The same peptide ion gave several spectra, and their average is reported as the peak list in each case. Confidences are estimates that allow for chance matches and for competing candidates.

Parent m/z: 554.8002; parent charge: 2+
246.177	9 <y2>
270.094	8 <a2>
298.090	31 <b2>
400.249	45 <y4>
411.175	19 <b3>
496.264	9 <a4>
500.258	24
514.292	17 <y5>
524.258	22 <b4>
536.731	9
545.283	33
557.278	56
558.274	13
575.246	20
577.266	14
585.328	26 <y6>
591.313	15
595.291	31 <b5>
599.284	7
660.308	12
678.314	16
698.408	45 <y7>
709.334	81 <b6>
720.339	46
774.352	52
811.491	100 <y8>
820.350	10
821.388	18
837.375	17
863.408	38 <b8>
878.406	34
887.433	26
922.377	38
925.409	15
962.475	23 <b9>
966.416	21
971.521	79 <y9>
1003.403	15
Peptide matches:
- HC[Carbamidomethyl]LLANPGVK (99%)
Elemental formula: C48H81N15O13S; Calculated monoisotopic mass: 1107.5859 Da; Explained intensity: 53%; Bonds covered: 8 of 9; Residues whose order the peaks leave open: P7-G8

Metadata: The sample originates from Zea mays. Spectra were acquired by CID fragmentation.